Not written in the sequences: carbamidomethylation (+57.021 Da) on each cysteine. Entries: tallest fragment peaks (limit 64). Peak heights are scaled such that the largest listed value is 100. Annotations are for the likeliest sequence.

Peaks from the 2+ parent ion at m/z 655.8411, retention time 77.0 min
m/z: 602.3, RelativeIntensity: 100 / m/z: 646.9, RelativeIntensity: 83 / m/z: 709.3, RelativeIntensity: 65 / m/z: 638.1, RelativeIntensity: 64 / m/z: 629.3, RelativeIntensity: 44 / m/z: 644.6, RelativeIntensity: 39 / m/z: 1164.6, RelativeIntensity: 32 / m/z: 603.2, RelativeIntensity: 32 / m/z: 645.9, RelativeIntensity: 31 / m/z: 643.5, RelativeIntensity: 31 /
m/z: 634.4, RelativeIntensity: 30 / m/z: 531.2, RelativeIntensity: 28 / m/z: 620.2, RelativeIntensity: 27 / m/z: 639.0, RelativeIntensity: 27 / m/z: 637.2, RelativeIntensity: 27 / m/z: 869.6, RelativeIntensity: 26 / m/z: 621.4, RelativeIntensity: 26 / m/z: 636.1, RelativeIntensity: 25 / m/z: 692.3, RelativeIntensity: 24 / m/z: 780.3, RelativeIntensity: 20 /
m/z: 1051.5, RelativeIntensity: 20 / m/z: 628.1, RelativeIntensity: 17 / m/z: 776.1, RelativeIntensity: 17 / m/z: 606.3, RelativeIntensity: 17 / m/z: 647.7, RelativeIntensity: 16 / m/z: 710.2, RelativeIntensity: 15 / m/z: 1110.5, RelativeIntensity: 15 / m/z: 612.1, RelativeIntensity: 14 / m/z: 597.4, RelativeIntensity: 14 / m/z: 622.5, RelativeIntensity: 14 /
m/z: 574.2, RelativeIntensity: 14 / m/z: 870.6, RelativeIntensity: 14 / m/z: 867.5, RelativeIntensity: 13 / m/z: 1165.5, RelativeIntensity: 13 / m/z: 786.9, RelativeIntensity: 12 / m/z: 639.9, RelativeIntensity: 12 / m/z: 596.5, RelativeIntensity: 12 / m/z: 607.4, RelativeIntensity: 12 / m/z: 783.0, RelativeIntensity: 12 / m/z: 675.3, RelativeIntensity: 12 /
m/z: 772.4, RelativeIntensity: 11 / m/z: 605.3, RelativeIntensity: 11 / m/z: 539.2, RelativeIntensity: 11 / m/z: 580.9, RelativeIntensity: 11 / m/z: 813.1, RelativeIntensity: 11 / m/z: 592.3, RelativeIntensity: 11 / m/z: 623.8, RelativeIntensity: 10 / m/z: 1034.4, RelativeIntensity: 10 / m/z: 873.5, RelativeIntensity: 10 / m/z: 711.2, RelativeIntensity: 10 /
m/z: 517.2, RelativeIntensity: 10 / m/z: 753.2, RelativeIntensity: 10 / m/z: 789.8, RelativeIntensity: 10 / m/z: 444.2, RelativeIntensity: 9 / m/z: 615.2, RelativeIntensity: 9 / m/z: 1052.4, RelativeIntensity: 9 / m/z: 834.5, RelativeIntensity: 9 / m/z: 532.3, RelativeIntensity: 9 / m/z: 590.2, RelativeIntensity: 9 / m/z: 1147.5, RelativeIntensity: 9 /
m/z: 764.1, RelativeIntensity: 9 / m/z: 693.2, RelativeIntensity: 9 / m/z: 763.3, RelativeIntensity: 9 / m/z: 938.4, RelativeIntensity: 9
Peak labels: 444.2 -> y4; 531.2 -> y5; 602.3 -> y6; 772.4 -> y8; 539.2 -> b4; 709.3 -> b6; 780.3 -> b7; 938.4 -> b9; 1051.5 -> b10; 1164.6 -> b11; 692.3 -> b6-NH3; 763.3 -> b7-NH3; 1034.4 -> b10-NH3; 1147.5 -> y11 or b11-NH3; 646.9 -> parent-H2O++; 532.3 -> y5 13C; 603.2 -> y6 13C; 693.2 -> b6-NH3 13C; 710.2 -> b6 13C; 1052.4 -> b10 13C; 1165.5 -> b11 13C
Call: YNNFGIASALIQ, almost certain
PTMs: none
Theoretical neutral mass: 1309.6667 Da
Intensity explained: 41%
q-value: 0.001
Termini: one end was not made by the enzyme
Stretches of unproven order: Y1-F4, G5-I6

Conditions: Digestion was done with trypsin. Fragmentation | CID. Fragment m/z values are accurate only to about 0.5.